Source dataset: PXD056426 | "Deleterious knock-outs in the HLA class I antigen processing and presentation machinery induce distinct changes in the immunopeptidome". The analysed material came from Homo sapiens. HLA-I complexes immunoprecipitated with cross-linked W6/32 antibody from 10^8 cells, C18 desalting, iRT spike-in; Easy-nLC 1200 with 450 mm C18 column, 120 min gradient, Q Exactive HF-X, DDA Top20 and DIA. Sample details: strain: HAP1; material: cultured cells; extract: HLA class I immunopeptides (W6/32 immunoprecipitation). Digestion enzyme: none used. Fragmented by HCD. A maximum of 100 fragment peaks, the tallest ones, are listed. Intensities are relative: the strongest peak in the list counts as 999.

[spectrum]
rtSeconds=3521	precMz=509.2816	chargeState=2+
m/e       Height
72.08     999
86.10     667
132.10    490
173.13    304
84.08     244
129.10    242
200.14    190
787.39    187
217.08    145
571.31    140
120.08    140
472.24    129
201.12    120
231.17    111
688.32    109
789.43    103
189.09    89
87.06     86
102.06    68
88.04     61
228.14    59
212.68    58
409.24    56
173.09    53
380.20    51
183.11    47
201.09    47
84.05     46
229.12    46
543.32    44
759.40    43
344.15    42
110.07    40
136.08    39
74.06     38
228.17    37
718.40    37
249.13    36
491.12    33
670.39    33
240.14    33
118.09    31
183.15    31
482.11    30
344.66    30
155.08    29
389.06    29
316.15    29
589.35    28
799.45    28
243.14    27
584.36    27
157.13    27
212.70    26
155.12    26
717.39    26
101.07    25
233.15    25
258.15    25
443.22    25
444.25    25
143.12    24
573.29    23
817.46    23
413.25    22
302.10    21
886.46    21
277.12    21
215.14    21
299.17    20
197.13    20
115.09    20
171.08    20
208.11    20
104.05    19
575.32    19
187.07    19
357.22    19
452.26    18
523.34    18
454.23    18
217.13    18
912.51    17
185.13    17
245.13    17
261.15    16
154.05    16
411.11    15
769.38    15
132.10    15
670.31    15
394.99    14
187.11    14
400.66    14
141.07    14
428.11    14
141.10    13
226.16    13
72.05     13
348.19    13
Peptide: SEVKEDVVL
Assignment confidence: firm
Precursor error: +9.5 ppm; Intensity explained: 58%; Protein: Centriolar coiled-coil protein of 110 kDa (CCP110, O43303); Protein positions: 447-455; Species: Homo sapiens; Measured neutral mass: 1016.549 Da; Residues the ladder does not order: S1-E2
Annotation:
| m/z | ion |
|---|---|
| 132.10 | y1 |
| 231.17 | y2 |
| 217.08 | b2 |
| 316.15 | b3 |
| 444.25 | b4 |
| 573.29 | b5 |
| 688.32 | b6 |
| 344.66 | b6++ |
| 787.39 | b7 |
| 886.46 | b8 |
| 912.51 | y8-H2O |
| 670.31 | b6-H2O |
| 769.38 | b7-H2O |
| 189.09 | a2 |
| 759.40 | a7 |
| 201.12 | EV-CO internal |
| 228.17 | VK internal |
| 229.12 | EV internal |
| 240.14 | KE-H2O internal |
| 258.15 | KE internal |
| 344.15 | EDV internal |
| 357.22 | EVK internal |
| 443.22 | EDVV internal |
| 472.24 | VKED internal |
| 72.08 | imm. V |
| 84.05 | imm. E-H2O |
| 84.08 | imm. K-NH3 |
| 86.10 | imm. L/I |
| 88.04 | imm. D |
| 102.06 | imm. E |